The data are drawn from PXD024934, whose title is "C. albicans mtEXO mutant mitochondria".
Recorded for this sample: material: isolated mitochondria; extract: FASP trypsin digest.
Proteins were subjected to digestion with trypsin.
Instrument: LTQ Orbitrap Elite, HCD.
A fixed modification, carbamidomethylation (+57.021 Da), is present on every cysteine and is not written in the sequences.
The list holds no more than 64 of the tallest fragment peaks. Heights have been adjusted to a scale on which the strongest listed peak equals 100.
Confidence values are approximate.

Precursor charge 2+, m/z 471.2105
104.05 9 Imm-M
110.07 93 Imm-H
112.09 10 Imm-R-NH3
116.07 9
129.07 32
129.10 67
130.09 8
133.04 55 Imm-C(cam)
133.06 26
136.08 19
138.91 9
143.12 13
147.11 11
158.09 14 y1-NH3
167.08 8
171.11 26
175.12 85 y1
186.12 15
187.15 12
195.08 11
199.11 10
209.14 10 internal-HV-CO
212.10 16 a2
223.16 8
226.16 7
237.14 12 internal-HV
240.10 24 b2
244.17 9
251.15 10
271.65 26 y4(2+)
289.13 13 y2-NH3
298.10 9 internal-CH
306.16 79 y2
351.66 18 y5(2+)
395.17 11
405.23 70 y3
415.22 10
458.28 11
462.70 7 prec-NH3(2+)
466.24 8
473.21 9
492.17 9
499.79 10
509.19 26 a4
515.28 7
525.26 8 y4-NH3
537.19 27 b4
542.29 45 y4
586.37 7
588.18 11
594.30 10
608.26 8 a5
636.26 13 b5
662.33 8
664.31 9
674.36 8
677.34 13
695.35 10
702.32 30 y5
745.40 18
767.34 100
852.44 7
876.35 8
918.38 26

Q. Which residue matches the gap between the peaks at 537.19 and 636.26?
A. The two peaks differ by 99.07; this matches valine (V), residue mass 99.07.

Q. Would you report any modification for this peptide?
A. Yes. Modification list: cyclisation to pyroglutamate on the N-terminus.

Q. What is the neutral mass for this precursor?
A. The value is 940.406 Da, the product of (m/z − 1.00728) and 2.

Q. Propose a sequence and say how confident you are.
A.
1) (-17.03)-QQCHVMR, 99%

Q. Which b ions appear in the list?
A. b2, b4 and b5.

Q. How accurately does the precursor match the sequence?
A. Theoretical m/z = 471.2076, thus error = +6.1 ppm.

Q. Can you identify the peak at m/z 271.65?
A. The ion y4(2+) accounts for m/z 271.65: the last 4 residues (HVMR), charge 2+.